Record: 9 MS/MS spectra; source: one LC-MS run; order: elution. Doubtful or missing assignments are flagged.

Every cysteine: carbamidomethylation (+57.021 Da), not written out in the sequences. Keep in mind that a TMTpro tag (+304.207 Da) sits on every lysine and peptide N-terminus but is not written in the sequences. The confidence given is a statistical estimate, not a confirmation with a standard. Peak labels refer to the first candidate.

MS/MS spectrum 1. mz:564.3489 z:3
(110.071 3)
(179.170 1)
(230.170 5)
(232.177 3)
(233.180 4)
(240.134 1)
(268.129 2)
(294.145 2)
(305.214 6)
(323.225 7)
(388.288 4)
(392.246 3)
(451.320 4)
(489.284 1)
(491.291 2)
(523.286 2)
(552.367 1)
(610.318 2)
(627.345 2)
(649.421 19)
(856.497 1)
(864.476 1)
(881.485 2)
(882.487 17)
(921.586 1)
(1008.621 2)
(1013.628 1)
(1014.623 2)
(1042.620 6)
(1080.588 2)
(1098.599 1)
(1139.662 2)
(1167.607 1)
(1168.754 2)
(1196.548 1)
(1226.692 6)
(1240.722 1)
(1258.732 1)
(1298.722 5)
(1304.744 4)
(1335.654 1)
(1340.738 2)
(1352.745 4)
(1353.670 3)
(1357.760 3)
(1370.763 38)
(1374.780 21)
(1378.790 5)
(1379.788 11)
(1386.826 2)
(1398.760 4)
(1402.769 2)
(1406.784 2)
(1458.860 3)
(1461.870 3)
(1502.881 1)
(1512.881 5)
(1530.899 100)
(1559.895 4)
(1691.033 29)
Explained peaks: 451.320 -> y1 +K, 552.367 -> y2 +T, 649.421 -> y3 +P, 1168.754 -> y5 +SK, 392.246 -> b1 +S, 523.286 -> b2 +M, 610.318 -> b3 +S, 1042.620 -> b4 +K, 1139.662 -> b5 +P, 1240.722 -> b6 +T, 1014.623 -> a4, 1691.033 -> precursor, 305.214 -> whole tag
Putative IDs:
  SMSKPTK | high, 90%
Explained intensity: 21% | Neutral mass: 1690.025 Da

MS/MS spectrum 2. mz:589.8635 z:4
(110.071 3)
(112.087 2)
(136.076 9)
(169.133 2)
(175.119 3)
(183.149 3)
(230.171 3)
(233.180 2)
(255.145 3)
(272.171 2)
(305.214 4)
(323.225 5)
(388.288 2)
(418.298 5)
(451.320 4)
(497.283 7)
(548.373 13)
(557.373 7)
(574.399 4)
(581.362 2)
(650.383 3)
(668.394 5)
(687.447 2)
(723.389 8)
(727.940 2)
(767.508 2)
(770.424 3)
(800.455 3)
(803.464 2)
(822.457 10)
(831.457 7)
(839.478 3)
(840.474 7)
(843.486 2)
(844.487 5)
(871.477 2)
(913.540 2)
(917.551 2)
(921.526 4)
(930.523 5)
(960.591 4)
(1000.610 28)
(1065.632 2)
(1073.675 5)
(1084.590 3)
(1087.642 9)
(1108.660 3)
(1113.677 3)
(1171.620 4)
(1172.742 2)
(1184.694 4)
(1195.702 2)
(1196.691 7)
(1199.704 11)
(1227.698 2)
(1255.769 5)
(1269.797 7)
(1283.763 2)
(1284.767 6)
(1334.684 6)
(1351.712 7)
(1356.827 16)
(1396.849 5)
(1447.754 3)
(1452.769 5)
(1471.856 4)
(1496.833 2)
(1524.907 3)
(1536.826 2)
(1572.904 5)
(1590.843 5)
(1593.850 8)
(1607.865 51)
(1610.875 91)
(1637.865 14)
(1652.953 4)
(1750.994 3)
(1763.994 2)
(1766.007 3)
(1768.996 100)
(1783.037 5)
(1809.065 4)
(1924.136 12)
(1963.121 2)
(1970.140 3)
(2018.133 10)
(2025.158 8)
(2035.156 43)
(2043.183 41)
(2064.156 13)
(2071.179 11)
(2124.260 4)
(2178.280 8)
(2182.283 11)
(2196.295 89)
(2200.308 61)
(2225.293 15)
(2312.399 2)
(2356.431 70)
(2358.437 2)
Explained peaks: 451.320 -> y1 +K, 548.373 -> y2 +P, 960.591 -> y6, 1073.675 -> y7 +I, 1172.742 -> y8 +V, 1269.797 -> y9 +P, 1356.827 -> y10 +S, 1471.856 -> y11 +D, 1572.904 -> y12 +T, 1783.037 -> y14 +PI, 418.298 -> b1 +L, 574.399 -> b2 +R, 1000.610 -> b6, 1087.642 -> b7 +S, 1184.694 -> b8 +P, 1283.763 -> b9 +V, 1396.849 -> b10 +I, 1524.907 -> b12 +GA, 1652.953 -> b13 +Q, 1809.065 -> b14 +R, 687.447 -> y3-NH3, 1766.007 -> y14-NH3, 557.373 -> b2-NH3, 767.508 -> b4-NH3, 1255.769 -> a9, 2356.431 -> precursor, 112.087 -> Imm-R-NH3, 305.214 -> whole tag
Putative IDs:
  LRPITDSPVIGAQRPK | high, 90%
Explained intensity: 22% | Neutral mass: 2355.425 Da

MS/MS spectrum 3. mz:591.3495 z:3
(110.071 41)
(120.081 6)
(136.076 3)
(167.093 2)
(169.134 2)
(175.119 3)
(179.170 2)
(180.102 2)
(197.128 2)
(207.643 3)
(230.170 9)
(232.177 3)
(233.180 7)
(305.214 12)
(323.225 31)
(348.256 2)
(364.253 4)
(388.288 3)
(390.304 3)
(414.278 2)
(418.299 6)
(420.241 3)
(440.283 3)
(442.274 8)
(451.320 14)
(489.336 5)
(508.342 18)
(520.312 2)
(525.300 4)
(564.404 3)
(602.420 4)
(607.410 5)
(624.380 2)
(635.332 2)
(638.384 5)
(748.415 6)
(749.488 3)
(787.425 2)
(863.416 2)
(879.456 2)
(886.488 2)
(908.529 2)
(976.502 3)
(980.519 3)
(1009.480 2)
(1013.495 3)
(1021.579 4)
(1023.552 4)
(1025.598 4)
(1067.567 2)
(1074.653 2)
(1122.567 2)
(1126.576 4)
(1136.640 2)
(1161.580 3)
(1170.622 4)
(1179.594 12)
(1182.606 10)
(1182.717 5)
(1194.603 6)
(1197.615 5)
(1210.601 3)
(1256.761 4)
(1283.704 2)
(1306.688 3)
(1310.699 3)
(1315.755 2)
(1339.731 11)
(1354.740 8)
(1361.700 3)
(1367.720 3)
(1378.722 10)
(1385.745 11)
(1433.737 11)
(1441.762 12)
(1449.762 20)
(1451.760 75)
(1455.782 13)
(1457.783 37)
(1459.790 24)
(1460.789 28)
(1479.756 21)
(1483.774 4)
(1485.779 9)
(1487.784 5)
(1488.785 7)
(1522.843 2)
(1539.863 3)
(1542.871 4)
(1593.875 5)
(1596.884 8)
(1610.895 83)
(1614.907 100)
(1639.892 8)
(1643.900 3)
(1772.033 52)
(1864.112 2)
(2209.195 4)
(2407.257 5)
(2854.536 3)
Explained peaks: 451.320 -> y1 +K, 508.342 -> y2 +G, 787.425 -> y4 +E(na)Q, 886.488 -> y5 +V, 1023.552 -> y6 +H, 1170.622 -> y7 +F, 1283.704 -> y8 +L, 1354.740 -> y9 +A, 418.299 -> b1 +L, 489.336 -> b2 +A, 602.420 -> b3 +L, 749.488 -> b4 +F, 1136.640 -> b7 +HVE(na), 390.304 -> a1, 1772.033 -> precursor, 110.071 -> Imm-H, 120.081 -> Imm-F, 305.214 -> whole tag
Putative IDs:
  LALFHVEQGK + a sodium ion in place of a proton (+21.982 Da) (site open) | low, 40%
Neutral mass: 1771.027 Da

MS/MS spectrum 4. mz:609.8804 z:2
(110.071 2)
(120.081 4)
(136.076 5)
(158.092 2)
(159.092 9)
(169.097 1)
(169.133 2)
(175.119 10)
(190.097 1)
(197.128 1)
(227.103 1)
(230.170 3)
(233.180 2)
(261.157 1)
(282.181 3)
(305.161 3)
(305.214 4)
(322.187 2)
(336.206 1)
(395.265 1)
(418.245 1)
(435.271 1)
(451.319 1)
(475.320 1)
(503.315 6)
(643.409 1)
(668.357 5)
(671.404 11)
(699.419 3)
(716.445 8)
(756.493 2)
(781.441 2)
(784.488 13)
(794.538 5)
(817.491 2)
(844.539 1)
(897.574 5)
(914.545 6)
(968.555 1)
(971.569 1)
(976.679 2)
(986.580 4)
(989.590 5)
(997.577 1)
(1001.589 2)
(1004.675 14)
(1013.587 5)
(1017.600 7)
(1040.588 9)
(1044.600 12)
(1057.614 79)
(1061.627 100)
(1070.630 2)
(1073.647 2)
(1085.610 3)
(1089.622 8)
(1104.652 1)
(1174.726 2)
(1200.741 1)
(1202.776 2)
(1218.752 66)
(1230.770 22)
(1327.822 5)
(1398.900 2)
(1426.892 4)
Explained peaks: 175.119 -> y1 +R, 322.187 -> y2 +F, 435.271 -> y3 +L, 716.445 -> y6 +PAL, 817.491 -> y7 +T, 503.315 -> b2 +PT, 671.404 -> b4 +PA, 784.488 -> b5 +L, 897.574 -> b6 +L, 158.092 -> y1-NH3, 305.161 -> y2-NH3, 418.245 -> y3-NH3, 699.419 -> y6-NH3, 475.320 -> a2, 643.409 -> a4, 756.493 -> a5, 1218.752 -> precursor, 120.081 -> Imm-F, 305.214 -> whole tag
Putative IDs:
  PTPALLFR | high, 90%
Explained intensity: 29% | Neutral mass: 1217.746 Da

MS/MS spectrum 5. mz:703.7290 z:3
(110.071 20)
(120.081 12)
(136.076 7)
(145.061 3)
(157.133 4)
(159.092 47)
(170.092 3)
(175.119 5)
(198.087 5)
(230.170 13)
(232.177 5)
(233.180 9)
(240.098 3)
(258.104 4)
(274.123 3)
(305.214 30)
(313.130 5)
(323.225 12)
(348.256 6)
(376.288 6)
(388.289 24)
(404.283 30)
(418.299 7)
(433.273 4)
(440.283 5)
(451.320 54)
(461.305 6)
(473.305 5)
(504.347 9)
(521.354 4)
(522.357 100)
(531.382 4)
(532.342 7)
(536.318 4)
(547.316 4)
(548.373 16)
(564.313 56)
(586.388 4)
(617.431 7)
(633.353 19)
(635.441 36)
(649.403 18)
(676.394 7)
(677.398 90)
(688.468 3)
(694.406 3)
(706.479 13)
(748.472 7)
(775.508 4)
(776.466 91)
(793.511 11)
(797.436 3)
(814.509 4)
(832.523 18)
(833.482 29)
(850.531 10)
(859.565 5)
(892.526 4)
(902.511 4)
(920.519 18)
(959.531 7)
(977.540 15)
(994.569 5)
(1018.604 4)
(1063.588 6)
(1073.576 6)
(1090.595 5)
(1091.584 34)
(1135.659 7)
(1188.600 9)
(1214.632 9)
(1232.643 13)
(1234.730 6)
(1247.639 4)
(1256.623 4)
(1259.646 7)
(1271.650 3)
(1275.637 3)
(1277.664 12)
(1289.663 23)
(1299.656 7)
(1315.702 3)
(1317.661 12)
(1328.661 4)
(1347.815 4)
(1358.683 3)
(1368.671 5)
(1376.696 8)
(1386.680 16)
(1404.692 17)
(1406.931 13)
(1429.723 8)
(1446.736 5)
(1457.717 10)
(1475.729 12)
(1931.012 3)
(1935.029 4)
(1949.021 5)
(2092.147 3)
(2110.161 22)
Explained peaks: 451.320 -> y1 +K, 522.357 -> y2 +A, 635.441 -> y3 +I, 706.479 -> y4 +A, 832.523 -> y6 +GS(-h2o), 1018.604 -> y7 +W, 404.283 -> b1 +V, 564.313 -> b2 +C, 677.398 -> b3 +I, 776.466 -> b4 +V, 833.482 -> b5 +G, 920.519 -> b6 +S, 977.540 -> b7 +G, 1091.584 -> b8 +N, 1277.664 -> b9 +W, 504.347 -> y2-H2O, 617.431 -> y3-H2O, 688.468 -> y4-H2O, 814.509 -> y6-H2O, 1315.702 -> y11-H2O, 902.511 -> b6-H2O, 959.531 -> b7-H2O, 1073.576 -> b8-H2O, 1259.646 -> b9-H2O, 1317.661 -> b10-NH3, 1386.680 -> b11-NH3, 1457.717 -> b12-NH3, 376.288 -> a1, 536.318 -> a2, 649.403 -> a3, 748.472 -> a4, 892.526 -> a6, 1063.588 -> a8, 145.061 -> internal GS, 198.087 -> internal GS(-h2o)A, 274.123 -> internal CI, 313.130 -> internal WGS(-h2o), 159.092 -> Imm-W, 305.214 -> whole tag
Putative IDs:
  VCIVGSGNWGS(-h2o)AIAK | moderate, 80%
Neutral mass: 2108.165 Da

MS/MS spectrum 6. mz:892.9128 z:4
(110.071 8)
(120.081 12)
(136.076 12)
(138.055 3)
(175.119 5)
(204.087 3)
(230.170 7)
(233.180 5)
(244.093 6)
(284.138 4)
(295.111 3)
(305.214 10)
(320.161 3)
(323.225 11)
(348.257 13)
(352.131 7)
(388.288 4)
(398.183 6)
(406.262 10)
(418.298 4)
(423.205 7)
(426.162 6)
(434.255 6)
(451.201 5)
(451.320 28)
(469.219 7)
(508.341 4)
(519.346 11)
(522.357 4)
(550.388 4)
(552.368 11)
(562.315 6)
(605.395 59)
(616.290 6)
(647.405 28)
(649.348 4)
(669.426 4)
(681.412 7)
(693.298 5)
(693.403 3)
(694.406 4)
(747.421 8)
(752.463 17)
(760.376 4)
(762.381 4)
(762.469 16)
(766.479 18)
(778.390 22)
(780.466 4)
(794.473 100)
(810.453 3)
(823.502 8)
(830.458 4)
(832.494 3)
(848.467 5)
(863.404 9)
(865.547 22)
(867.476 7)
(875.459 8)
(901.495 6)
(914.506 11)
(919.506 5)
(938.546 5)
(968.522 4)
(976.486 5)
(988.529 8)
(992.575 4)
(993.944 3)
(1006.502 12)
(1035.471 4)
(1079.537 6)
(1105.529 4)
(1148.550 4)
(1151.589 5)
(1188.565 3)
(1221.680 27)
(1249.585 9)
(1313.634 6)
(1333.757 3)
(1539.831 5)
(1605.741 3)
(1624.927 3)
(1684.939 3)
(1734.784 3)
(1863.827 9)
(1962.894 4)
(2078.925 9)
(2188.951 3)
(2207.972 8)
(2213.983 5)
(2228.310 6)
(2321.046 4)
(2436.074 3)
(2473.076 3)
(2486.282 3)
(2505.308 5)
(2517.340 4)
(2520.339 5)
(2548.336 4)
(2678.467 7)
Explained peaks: 451.320 -> y1 +K, 552.368 -> y2 +T, 681.412 -> y3 +E, 810.453 -> y4 +E, 867.476 -> y5 +G, 968.522 -> y6 +T, 1605.741 -> y11, 1734.784 -> y12 +E, 1863.827 -> y13 +E, 1962.894 -> y14 +V, 434.255 -> b1 +E, 562.315 -> b2 +Q, 649.348 -> b3 +S, 778.390 -> b4 +E, 1006.502 -> b6 +LD, 1249.585 -> b8 +QD, 2213.983 -> b16, 2188.951 -> y16-H2O, 760.376 -> b4-H2O, 406.262 -> a1, 305.214 -> whole tag
Putative IDs:
  EQSELDQDLEDVEEVEEEETGEETK plus a sodium ion in place of a proton (+21.982 Da), site not determined | high, 90%
Neutral mass: 3567.622 Da

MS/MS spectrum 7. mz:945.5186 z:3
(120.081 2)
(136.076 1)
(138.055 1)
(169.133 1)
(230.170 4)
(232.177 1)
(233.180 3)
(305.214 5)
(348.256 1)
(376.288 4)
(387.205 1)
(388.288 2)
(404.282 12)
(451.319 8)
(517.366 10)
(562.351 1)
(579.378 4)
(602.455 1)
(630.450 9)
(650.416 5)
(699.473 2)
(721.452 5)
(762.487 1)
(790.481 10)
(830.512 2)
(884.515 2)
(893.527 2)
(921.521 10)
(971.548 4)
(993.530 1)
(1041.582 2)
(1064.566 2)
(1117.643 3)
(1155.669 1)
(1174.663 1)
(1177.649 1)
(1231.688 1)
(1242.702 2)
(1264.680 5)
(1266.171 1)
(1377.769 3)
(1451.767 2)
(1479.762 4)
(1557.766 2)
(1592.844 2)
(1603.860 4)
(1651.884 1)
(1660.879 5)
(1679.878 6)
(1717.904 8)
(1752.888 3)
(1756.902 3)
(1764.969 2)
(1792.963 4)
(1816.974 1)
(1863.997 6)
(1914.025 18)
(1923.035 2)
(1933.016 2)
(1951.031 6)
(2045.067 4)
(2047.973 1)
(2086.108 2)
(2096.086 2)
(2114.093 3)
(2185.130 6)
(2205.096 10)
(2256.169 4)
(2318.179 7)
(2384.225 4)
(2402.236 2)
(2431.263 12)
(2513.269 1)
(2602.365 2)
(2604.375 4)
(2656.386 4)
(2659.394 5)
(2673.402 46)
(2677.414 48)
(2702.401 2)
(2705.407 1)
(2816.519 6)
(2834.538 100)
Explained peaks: 451.319 -> y1 +K, 579.378 -> y2 +Q, 650.416 -> y3 +A, 721.452 -> y4 +A, 884.515 -> y5 +Y, 971.548 -> y6 +S, 1155.669 -> y8 +LA, 1242.702 -> y9 +S, 1603.860 -> y12 +PE(na)L, 1660.879 -> y13 +G, 1717.904 -> y14 +G, 1816.974 -> y15 +V, 1914.025 -> y16 +P, 2045.067 -> y17 +M, 2205.096 -> y18 +C, 2318.179 -> y19 +I, 2431.263 -> y20 +L, 404.282 -> b1 +V, 517.366 -> b2 +L, 630.450 -> b3 +I, 790.481 -> b4 +C, 921.521 -> b5 +M, 1117.643 -> b7 +PV, 1174.663 -> b8 +G, 1231.688 -> b9 +G, 1479.762 -> b11 +PE(na), 1592.844 -> b12 +L, 1679.878 -> b13 +S, 1792.963 -> b14 +L, 1863.997 -> b15 +A, 1951.031 -> b16 +S, 2114.093 -> b17 +Y, 2185.130 -> b18 +A, 2256.169 -> b19 +A, 2384.225 -> b20 +Q, 562.351 -> y2-NH3, 1933.016 -> b16-H2O, 2096.086 -> b17-H2O, 376.288 -> a1, 602.455 -> a3, 762.487 -> a4, 893.527 -> a5, 1451.767 -> a11, 1651.884 -> a13, 1764.969 -> a14, 1923.035 -> a16, 2086.108 -> a17, 2834.538 -> precursor, 387.205 -> internal LIC, 136.076 -> Imm-Y, 305.214 -> whole tag
Putative IDs:
  VLICMPVGGPELSLASYAAQK, carrying a sodium ion in place of a proton (+21.982 Da) at an undetermined site | high, 90%
Neutral mass: 2833.534 Da

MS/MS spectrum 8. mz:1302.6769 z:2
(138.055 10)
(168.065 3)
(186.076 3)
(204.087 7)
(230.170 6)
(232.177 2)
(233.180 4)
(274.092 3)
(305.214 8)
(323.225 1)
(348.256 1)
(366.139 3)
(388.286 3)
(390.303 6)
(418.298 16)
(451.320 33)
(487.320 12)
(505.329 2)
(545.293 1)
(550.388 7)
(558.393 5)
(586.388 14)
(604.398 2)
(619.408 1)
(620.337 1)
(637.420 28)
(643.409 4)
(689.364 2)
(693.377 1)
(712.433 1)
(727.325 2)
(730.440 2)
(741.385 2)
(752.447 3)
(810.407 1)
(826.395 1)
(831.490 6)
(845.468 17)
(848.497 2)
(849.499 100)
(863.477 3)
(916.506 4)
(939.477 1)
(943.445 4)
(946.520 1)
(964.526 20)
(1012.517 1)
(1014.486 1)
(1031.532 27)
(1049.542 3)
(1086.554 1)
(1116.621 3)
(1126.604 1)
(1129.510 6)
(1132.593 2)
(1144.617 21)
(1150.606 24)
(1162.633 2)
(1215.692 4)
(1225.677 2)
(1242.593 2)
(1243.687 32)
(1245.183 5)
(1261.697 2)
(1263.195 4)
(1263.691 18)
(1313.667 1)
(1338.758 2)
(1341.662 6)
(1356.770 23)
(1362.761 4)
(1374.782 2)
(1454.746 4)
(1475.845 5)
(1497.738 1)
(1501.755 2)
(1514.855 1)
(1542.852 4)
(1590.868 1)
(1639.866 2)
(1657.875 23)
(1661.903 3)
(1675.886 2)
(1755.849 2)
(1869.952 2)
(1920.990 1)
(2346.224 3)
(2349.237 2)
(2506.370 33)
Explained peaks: 451.320 -> y1 +K, 550.388 -> y2 +V, 637.420 -> y3 +S, 752.447 -> y4 +D, 849.499 -> y5 +P, 964.526 -> y6 +D, 1150.606 -> y7 +W, 1263.691 -> y8 +I, 1362.761 -> y9 +V, 1475.845 -> y10 +L, 1590.868 -> y11 +D, 1661.903 -> y12 +A, 1920.990 -> y15 +GSD, 418.298 -> b1 +I, 741.385 -> b4 +S(ph)VG, 943.445 -> b6 +SD, 1014.486 -> b7 +A, 1129.510 -> b8 +D, 1242.593 -> b9 +L, 1341.662 -> b10 +V, 1454.746 -> b11 +I, 1755.849 -> b13 +WD, 619.408 -> y3-H2O, 831.490 -> y5-H2O, 946.520 -> y6-H2O, 1132.593 -> y7-H2O, 487.320 -> b2-H3PO4, 586.388 -> b3-H3PO4, 643.409 -> b4-H3PO4, 730.440 -> b5-H3PO4, 810.407 -> b5-H2O, 845.468 -> b6-H3PO4, 916.506 -> b7-H3PO4, 1031.532 -> b8-H3PO4, 1144.617 -> b9-H3PO4, 1243.687 -> b10-H3PO4, 1356.770 -> b11-H3PO4, 1542.852 -> b12-H3PO4, 1657.875 -> b13-H3PO4, 1869.952 -> b15-H3PO4, 390.303 -> a1, 1313.667 -> a10, 305.214 -> whole tag
Putative IDs:
  IS(ph)VGSDADLVIWDPDSVK | high, 90%
Explained intensity: 77% | Neutral mass: 2603.339 Da

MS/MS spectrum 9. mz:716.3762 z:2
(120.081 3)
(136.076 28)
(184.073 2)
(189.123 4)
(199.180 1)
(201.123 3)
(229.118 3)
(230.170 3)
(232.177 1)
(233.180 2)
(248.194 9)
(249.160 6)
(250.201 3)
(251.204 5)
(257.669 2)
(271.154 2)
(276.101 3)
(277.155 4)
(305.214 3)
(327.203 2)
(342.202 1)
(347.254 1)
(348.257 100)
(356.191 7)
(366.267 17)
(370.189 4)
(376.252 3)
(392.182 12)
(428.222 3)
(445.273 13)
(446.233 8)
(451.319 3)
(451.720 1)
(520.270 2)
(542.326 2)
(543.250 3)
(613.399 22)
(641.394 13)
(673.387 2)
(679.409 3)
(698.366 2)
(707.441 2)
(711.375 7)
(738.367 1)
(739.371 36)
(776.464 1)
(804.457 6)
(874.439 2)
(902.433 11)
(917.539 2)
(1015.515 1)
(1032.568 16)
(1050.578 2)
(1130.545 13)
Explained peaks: 189.123 -> y2 +LG, 376.252 -> b1 +A, 543.250 -> b2 +S(ph), 739.371 -> b4 +PV, 902.433 -> b5 +Y, 1015.515 -> b6 +L, 1130.545 -> b7 +D, 445.273 -> b2-H3PO4, 542.326 -> b3-H3PO4, 641.394 -> b4-H3PO4, 804.457 -> b5-H3PO4, 917.539 -> b6-H3PO4, 1032.568 -> b7-H3PO4, 348.257 -> a1, 711.375 -> a4, 874.439 -> a5, 201.123 -> internal LD-CO, 229.118 -> internal LD, 249.160 -> internal YL-CO, 277.155 -> internal YL, 342.202 -> internal LDI, 392.182 -> internal YLD, 136.076 -> Imm-Y, 305.214 -> whole tag
Putative IDs:
  AS(ph)PVYLDILG | very high, 99%
Explained intensity: 71% | Neutral mass: 1430.738 Da

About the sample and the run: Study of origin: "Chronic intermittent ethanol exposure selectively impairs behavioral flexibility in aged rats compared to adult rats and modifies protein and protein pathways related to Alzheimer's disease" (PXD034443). Taxon: Rattus norvegicus. Recorded for this sample: material: hippocampus; time: aged (70 weeks old at start); tmt mix: ethanol gavage and water gavage rats; fraction: 18. Enzymatic digestion was performed using trypsin. Mass spectrometer: Q Exactive HF.